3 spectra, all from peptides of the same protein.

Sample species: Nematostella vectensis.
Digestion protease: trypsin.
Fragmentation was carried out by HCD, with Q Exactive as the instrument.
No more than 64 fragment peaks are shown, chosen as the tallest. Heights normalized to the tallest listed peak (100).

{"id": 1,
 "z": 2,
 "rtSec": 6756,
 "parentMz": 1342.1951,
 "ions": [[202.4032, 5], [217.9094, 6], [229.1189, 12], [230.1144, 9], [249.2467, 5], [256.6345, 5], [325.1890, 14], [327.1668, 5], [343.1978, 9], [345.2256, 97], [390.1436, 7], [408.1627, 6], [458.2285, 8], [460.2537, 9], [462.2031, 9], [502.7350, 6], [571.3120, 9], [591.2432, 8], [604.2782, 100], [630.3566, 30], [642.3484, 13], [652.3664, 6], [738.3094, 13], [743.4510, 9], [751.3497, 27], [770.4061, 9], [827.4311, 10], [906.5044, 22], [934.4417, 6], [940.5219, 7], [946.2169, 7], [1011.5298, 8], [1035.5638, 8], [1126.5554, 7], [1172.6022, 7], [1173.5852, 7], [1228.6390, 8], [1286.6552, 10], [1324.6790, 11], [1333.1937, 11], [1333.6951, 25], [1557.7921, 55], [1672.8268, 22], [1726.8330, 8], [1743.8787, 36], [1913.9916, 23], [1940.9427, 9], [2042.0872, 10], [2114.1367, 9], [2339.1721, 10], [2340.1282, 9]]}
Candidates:
#1 VETQLAQGIADGTLNHEYLGIDGLR, probability 99%
Peak assignments: 229.1189 is b2+; 230.1144 is internal TQ; 325.1890 is internal TQL-H2O; 343.1978 is internal TQL; 345.2256 is y3+; 458.2285 is b4+; 460.2537 is y4+; 571.3120 is b5+; 630.3566 is y6+; 642.3484 is b6+; 743.4510 is y7+; 770.4061 is b7+; 827.4311 is b8+; 906.5044 is y8+; 940.5219 is b9+; 1011.5298 is b10+; 1035.5638 is y9+; 1126.5554 is b11+; 1172.6022 is y10+; 1286.6552 is y11+; 1333.1937 is prec-H2O++; 1333.6951 is prec-NH3++; 1557.7921 is y14+; 1672.8268 is y15+; 1726.8330 is y16-NH3+; 1743.8787 is y16+; 1913.9916 is y18+; 1940.9427 is b18+; 2339.1721 is b22+

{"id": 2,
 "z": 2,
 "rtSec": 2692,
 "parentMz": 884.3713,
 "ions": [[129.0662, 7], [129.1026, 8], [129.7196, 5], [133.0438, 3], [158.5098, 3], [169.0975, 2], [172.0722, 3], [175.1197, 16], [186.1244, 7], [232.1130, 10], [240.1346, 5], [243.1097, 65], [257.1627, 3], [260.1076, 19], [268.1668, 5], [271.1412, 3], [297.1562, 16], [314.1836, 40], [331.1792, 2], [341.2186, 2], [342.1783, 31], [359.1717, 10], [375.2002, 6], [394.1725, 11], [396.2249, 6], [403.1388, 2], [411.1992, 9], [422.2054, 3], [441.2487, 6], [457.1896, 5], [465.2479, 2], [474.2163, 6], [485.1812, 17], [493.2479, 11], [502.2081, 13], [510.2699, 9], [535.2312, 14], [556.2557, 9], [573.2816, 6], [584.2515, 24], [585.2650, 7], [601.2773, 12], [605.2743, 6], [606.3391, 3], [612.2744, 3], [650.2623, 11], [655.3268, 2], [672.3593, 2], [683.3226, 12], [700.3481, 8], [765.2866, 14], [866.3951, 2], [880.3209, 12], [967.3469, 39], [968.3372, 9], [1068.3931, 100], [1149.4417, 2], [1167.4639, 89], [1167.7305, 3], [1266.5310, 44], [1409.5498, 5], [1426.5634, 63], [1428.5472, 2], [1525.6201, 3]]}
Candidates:
#1 AGNVC(cam)VVTSDDDC(cam)AER, probability 99%
Peak assignments: 129.0662 is b2+; 133.0438 is imm C(cam); 172.0722 is internal GN; 175.1197 is y1+; 232.1130 is internal VC(cam)-CO; 243.1097 is b3+; 260.1076 is internal VC(cam); 271.1412 is internal GNV; 314.1836 is a4+; 342.1783 is b4+; 375.2002 is y3+; 474.2163 is a5+; 485.1812 is b5-NH3+; 502.2081 is b5+; 535.2312 is y4+; 573.2816 is a6+; 584.2515 is b6-NH3+; 601.2773 is b6+; 650.2623 is y5+; 683.3226 is b7-NH3+; 700.3481 is b7+; 765.2866 is y6+; 880.3209 is y7+; 967.3469 is y8+; 1068.3931 is y9+; 1149.4417 is y10-H2O+; 1167.4639 is y10+; 1266.5310 is y11+; 1426.5634 is y12+; 1525.6201 is y13+

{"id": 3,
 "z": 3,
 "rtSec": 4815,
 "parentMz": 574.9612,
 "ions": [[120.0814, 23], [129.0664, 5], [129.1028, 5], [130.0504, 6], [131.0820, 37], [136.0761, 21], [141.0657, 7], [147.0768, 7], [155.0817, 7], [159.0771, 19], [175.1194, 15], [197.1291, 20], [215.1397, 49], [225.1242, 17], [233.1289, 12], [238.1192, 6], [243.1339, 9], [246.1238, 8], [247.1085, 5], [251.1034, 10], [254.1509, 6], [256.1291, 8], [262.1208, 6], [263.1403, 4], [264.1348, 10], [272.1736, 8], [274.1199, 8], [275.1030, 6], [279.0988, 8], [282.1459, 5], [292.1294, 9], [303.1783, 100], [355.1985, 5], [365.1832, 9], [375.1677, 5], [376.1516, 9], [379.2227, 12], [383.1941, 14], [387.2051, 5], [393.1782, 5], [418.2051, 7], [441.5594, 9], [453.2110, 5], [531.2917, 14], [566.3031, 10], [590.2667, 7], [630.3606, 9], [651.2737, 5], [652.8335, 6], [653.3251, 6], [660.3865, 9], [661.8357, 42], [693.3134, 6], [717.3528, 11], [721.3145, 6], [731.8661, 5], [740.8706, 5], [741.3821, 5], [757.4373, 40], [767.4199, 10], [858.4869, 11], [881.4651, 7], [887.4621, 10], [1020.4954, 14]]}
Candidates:
#1 ELGTPGTWNHVIDQR, probability 99%
Peak assignments: 131.0820 is internal GT-CO; 141.0657 is internal GT-H2O; 155.0817 is internal PG; 159.0771 is internal GT; 175.1194 is y1+; 215.1397 is a2+; 225.1242 is b2-H2O+; 238.1192 is internal GTP-H2O; 243.1339 is b2+; 256.1291 is internal GTP; 282.1459 is b3-H2O+; 303.1783 is y2+; 383.1941 is b4-H2O+; 418.2051 is y3+; 531.2917 is y4+; 630.3606 is y5+; 652.8335 is y11-H2O++; 661.8357 is y11++; 693.3134 is internal PGTWNH; 731.8661 is y13-H2O++; 740.8706 is y13++; 767.4199 is y6+; 881.4651 is y7+

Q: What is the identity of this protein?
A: Aspartate aminotransferase (NEMVEDRAFT_v1g246662, A7SPW2).

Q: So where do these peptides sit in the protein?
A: VETQLAQGIADGTLNHEYLGIDGLR (57-81), AGNVCVVTSDDDCAER (266-281), ELGTPGTWNHVIDQR (342-356).

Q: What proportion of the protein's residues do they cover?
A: 14% coverage, from 56 of 413 residues.